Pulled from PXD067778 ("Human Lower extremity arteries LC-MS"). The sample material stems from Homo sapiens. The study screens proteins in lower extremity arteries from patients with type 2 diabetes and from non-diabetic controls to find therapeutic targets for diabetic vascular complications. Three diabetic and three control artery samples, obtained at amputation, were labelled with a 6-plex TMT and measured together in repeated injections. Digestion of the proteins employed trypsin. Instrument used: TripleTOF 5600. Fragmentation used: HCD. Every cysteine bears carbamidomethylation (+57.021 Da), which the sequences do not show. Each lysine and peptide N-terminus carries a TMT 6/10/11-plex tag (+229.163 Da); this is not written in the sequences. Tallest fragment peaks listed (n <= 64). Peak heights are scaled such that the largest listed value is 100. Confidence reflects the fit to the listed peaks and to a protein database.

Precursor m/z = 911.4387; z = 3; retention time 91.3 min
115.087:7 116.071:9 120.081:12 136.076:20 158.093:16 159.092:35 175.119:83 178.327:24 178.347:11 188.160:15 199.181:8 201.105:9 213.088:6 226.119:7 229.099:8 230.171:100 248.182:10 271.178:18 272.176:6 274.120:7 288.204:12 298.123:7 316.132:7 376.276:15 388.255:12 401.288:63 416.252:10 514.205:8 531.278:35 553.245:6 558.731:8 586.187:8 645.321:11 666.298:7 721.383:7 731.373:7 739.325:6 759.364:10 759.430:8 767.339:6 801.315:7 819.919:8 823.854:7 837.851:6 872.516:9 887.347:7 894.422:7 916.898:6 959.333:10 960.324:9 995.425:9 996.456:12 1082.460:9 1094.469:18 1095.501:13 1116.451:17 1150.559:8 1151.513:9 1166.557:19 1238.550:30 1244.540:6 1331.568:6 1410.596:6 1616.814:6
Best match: unassigned
Neutral mass: 2731.294 Da